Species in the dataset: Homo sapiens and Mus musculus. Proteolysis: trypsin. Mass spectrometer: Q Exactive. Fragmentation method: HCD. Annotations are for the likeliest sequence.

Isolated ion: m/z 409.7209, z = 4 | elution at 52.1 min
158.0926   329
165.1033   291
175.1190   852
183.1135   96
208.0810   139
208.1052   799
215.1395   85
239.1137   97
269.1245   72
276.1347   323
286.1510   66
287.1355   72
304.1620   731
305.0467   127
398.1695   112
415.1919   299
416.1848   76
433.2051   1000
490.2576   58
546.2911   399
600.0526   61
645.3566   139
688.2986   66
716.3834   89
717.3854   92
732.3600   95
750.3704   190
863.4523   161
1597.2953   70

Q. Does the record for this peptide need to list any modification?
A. No reportable modification.

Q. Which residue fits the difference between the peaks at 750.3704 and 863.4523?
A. The observed gap, 113.0819, agrees with the residue mass of leucine or isoleucine (L/I), 113.0841.

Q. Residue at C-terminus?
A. Arginine (R)

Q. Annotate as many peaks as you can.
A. 158.0926 is y1-17, 175.1190 is y1, 239.1137 is int HT, 276.1347 is b2, 286.1510 is y2-18, 287.1355 is y2-17, 304.1620 is y2, 415.1919 is y3-18, 433.2051 is y3, 546.2911 is y4, 645.3566 is y5, 732.3600 is b6-18, 750.3704 is b6, 863.4523 is b7

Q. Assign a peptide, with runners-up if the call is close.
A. FQVHTHLQVIEER
Probability: 0.99